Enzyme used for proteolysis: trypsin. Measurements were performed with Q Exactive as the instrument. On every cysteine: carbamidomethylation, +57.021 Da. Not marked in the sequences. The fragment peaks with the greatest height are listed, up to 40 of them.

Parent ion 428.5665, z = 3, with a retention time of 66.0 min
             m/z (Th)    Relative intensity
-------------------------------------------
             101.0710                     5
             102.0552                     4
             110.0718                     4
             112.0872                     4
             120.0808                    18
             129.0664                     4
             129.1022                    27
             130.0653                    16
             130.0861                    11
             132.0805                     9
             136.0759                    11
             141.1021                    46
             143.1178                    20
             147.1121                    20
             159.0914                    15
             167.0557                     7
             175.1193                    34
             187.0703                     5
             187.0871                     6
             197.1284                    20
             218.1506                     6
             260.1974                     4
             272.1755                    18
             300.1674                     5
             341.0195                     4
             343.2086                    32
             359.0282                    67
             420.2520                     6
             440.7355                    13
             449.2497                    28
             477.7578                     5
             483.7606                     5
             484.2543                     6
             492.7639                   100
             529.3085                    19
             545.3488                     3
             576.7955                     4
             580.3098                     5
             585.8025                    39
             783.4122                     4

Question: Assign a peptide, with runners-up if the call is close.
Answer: LWSPDRPASVR, probability 0.99

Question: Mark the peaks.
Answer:
175.1193  y(1)
529.3085  y(5)
343.2086  y(6)^2
449.2497  y(8)^2
492.7639  y(9)^2
585.8025  y(10)^2
300.1674  b(2)
484.2543  b(4)
783.4122  y(7)-17
440.7355  y(8)-17^2
483.7606  y(9)-18^2
576.7955  y(10)-18^2
272.1755  a(2)
112.0872  Imm-R-17
159.0914  Imm-W

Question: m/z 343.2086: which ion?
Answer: m/z 343.2086 = y(6)^2; the last 6 residues (RPASVR), charge 2+.

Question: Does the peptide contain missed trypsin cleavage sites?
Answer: It has none.

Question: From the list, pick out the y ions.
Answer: y1, y5, y6, y8, y9 and y10.